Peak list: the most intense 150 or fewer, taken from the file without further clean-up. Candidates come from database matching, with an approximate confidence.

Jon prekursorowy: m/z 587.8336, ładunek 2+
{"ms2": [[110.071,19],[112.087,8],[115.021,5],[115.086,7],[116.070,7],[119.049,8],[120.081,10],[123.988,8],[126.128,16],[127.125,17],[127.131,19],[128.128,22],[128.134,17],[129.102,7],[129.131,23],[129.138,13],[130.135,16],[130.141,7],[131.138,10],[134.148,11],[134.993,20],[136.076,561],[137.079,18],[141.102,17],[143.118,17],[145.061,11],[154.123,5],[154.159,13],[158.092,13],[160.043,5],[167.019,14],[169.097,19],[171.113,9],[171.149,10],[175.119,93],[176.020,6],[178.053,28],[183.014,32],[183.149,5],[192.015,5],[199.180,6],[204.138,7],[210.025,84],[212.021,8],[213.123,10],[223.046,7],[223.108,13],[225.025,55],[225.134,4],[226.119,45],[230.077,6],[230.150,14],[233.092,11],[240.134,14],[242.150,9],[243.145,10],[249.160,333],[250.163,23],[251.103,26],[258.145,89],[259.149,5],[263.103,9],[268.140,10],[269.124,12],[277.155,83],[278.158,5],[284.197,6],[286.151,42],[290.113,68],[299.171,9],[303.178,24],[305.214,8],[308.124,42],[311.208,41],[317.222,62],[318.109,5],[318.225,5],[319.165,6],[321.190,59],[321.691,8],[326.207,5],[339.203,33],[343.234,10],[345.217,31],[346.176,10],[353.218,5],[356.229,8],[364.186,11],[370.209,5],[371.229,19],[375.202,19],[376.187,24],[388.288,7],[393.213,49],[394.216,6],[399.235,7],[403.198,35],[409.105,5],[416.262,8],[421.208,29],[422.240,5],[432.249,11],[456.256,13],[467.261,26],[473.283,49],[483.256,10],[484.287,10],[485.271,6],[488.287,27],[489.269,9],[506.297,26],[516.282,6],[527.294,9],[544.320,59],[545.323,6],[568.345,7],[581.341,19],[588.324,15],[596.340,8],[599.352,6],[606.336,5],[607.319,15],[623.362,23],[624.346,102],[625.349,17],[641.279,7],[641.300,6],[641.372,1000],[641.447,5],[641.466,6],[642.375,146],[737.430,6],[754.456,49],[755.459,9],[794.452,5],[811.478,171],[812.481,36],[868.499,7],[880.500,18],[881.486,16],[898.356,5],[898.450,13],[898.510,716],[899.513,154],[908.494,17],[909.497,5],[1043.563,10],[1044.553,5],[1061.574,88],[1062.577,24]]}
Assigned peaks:
y6: 641.37
y9: 898.51
imm Y: 136.08
a2: 249.16
y8: 811.48
y9 iso1: 899.51
y6 iso1: 642.38
y6-17: 624.35
y1: 175.12
int SGL: 258.15
y10: 1061.57
b2: 277.16
int YSG-18: 290.11
y5: 544.32
y6^2: 321.19
y7: 754.46
y4: 473.28
a4: 393.21
int PAG: 226.12
y2-17: 286.15
int YSG: 308.12
y8 iso1: 812.48
b4-18: 403.20
int GLPA: 339.20
b4: 421.21
int YS: 251.10
int PAGIQ: 467.26
y10 iso1: 1062.58
y2: 303.18
a2 iso1: 250.16
int PA: 169.10
imm Y iso1: 137.08
y9-18: 880.50
int PA-28: 141.10
int GL-28: 143.12
y6-17 iso1: 625.35
y9-17: 881.49
int SGL-18: 240.13
y4-17: 456.26
int YS-28: 223.11
y1-17: 158.09
int YS-18: 233.09
b3: 364.19
int SG: 145.06
y10-18: 1043.56
b3-18: 346.18
int GL: 171.11
int IQ: 242.15
y7 iso1: 755.46
int GIQ: 299.17
y5-17: 527.29
imm R-17: 112.09
y6^2 iso1: 321.69
y3: 416.26
y3-17: 399.24
b5-18: 516.28
y7-17: 737.43
a4 iso1: 394.22
y5 iso1: 545.32
int SGL iso1: 259.15
y8-17: 794.45
y10-17: 1044.55
b2 iso1: 278.16
int AGIQ: 370.21
Peptide call: LYSGLPAGIQR
Probability correct: 0.99
Precursor error: +1.7 ppm; Matched intensity: 80%; Bond coverage: 10 of 10; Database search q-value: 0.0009; From protein: Mitochondrial brown fat uncoupling protein 1 (Ucp1, P12242); Protein positions: 74-84; Taxon: Mus musculus; Neutral mass: 1173.653 Da; Order not fixed by the main ion series: none

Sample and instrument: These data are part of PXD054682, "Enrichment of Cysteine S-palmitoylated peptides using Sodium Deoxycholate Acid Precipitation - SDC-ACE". Species listed for the study: Acyrthosiphon pisum and Mus musculus. Protein cleavage by trypsin. The data were collected using HCD fragmentation.